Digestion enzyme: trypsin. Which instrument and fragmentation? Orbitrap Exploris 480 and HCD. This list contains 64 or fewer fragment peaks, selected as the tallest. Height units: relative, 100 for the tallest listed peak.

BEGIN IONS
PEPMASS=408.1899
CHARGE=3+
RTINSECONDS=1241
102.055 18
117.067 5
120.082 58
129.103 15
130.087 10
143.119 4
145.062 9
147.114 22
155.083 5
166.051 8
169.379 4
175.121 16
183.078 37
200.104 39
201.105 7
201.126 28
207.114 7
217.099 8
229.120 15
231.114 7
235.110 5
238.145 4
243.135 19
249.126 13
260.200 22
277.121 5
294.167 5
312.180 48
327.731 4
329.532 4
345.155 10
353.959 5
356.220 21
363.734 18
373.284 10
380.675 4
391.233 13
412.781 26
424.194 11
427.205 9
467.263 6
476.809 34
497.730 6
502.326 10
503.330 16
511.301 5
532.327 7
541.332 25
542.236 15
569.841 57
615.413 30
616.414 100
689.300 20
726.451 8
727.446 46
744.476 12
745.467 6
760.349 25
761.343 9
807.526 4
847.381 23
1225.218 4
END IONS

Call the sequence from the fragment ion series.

The precursor sits at m/z 408.1899 with charge 3+, so the neutral mass is 1221.548 Da.

y ladder from the C-terminus, baseline water + proton = 19.018:
y1 175.121: +156.103 = R
y2 312.180: +137.059 = H
y3 427.205: +115.025 = D
y4 542.236: +115.031 = D
y5 689.300: +147.064 = F
y6 760.349: +71.049 = A
y7 847.381: +87.032 = S
Whole peptide (MH+) minus the last y ion: 375.17 = a stretch of undetermined residues

From these steps alone: <375.17>SAFDDHR.

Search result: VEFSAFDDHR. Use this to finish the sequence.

375.17 Da is VEF, whose residues add up to 375.179.
Whole peptide: calculated 1221.541 Da, measured 1221.548.

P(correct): 99%
Marked peaks: 102.055 = imm E | 120.082 = imm F | 175.121 = y1 | 201.126 = a2 | 229.120 = b2 | 294.167 = y2-H2O | 312.180 = y2 | 345.155 = y5²⁺ | 380.675 = y6²⁺ | 424.194 = y7²⁺ | 427.205 = y3 | 497.730 = y8²⁺ | 542.236 = y4 | 689.300 = y5 | 760.349 = y6 | 847.381 = y7